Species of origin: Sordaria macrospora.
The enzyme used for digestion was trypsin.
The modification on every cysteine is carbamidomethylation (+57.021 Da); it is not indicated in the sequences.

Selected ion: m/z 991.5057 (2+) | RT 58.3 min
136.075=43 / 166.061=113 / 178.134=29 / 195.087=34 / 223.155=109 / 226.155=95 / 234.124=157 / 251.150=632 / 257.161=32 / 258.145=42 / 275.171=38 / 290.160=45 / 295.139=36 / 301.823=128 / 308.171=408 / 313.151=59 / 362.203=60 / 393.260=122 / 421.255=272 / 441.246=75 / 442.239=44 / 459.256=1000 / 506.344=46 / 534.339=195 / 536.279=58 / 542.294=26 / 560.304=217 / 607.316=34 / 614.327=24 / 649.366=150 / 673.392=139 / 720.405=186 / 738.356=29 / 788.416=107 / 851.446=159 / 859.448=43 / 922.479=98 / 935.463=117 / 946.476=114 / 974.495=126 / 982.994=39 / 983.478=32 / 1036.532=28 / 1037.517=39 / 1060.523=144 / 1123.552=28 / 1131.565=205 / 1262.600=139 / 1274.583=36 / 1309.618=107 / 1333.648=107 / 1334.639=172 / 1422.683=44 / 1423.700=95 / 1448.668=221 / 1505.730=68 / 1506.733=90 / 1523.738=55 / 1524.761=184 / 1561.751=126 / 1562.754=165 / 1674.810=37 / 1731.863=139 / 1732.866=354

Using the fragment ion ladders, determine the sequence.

The 2+ precursor at m/z 991.5057 corresponds to a neutral mass of 1980.997 Da.

Series: y; read from: C-terminus; start: water plus a proton (19.018):
y2 275.171: +256.153 = possibly K + Q
y3 362.203: +87.032 = S
y4 459.256: +97.053 = P
y5 560.304: +101.048 = T
y6 673.392: +113.088 = L/I
y7 788.416: +115.024 = D
y8 859.448: +71.032 = A
y9 946.476: +87.028 = S
y10 1060.523: +114.047 = N
y11 1131.565: +71.042 = A
y12 1262.600: +131.035 = M
y13 1333.648: +71.048 = A
y14 1448.668: +115.020 = D
y15 1561.751: +113.083 = L/I
y17 1731.863: +170.112 = possibly A + V, or G + L/I
The whole peptide (MH+) lies 250.14 above the last y ion, matching possibly H + L/I

b ions in order from the N-terminus, measured from a proton (1.007):
b2 251.150: +250.143 = possibly H + L/I
b3 308.171: +57.021 = G
b4 421.255: +113.084 = L/I
b5 534.339: +113.084 = L/I
b6 649.366: +115.027 = D
b7 720.405: +71.039 = A
b8 851.446: +131.041 = M
b9 922.479: +71.033 = A
b10 1036.532: +114.053 = N
b11 1123.552: +87.020 = S
b? 1309.618: +186.066 = possibly W, or A + D, or E + G
b? 1422.683: +113.065 = L/I
b? 1523.738: +101.055 = T

Putting the steps together: (250.143 Da)GLLDAMANSADLTPS(256.153 Da). This is not a full sequence. Mass does not tell L from I, so L stands for either.

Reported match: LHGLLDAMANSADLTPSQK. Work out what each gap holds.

LH weighs 250.143, for the gap of 250.143.
QK weighs 256.154, for the gap of 256.153.
Peptide mass: 1980.994 Da (calculated).

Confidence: firm, 99%
Peak assignments: 195.087 (int(HG)), 223.155 (a2), 251.150 (b2), 257.161 (y2-H2O), 258.145 (y2-NH3), 275.171 (y2), 290.160 (b3-H2O), 295.139 (int(PSQ-H2O)), 308.171 (b3), 313.151 (int(PSQ)), 362.203 (y3), 393.260 (a4), 421.255 (b4), 441.246 (y4-H2O), 459.256 (y4), 506.344 (a5), 534.339 (b5), 542.294 (y5-H2O), 560.304 (y5), 649.366 (b6), 673.392 (y6), 720.405 (b7), 788.416 (y7), 851.446 (b8), 859.448 (y8), 922.479 (b9), 946.476 (y9), 982.994 (precursor-NH3 2+), 1036.532 (b10), 1060.523 (y10), 1123.552 (b11), 1131.565 (y11), 1262.600 (y12), 1309.618 (b13), 1333.648 (y13), 1422.683 (b14), 1448.668 (y14), 1505.730 (b15-H2O), 1506.733 (b15-NH3), 1523.738 (b15), 1561.751 (y15), 1562.754 (y15 13C), 1674.810 (y16), 1731.863 (y17)